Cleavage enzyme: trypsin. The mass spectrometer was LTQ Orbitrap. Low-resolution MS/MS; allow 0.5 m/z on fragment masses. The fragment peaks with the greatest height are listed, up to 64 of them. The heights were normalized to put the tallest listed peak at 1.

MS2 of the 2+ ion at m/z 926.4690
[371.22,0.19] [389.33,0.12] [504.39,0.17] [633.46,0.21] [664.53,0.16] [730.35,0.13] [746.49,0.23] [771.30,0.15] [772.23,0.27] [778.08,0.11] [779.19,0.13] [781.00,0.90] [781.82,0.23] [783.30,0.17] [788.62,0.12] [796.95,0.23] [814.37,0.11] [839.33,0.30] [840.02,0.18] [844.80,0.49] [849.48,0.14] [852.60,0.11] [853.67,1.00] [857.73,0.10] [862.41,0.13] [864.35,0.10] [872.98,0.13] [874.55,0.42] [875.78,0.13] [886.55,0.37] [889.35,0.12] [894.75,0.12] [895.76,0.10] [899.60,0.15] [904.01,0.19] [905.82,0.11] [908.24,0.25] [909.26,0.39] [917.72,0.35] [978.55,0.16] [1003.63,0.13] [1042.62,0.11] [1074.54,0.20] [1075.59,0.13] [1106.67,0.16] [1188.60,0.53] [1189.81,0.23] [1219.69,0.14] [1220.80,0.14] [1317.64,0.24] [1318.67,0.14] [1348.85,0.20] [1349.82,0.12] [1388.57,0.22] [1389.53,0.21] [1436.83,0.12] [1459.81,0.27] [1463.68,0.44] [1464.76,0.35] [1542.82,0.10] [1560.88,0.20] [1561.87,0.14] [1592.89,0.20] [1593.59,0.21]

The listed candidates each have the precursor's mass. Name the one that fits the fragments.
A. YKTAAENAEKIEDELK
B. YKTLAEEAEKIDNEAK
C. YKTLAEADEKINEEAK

Select A (YKTAAENAEKIEDELK). b and y ions matched to peaks: 26 for A, 6 for B and 7 for C.

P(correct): 0.99
Peak assignments: b15++ (853.67) | y14++ (781.00) | y10 (1188.60) | b13 (1463.68) | y7 (874.55) | parent-H2O++ (917.72) | b13 13C (1464.76) | y13 (1459.81) | y11 (1317.64) | y6 (746.49) | y12 (1388.57) | y5 (633.46) | y12 13C (1389.53) | y9 (1074.54) | y14 (1560.88) | b12 (1348.85) | b14 (1592.89) | y3-H2O (371.22) | y4 (504.39) | b6 (664.53) | b10 (1106.67) | b9 (978.55) | b8 (849.48) | b11 (1219.69) | y14 13C (1561.87) | y11 13C (1318.67) | b11 13C (1220.80) | y8 (1003.63) | y9 13C (1075.59) | y13++ (730.35) | y3 (389.33) | b12 13C (1349.82) | y14-H2O (1542.82)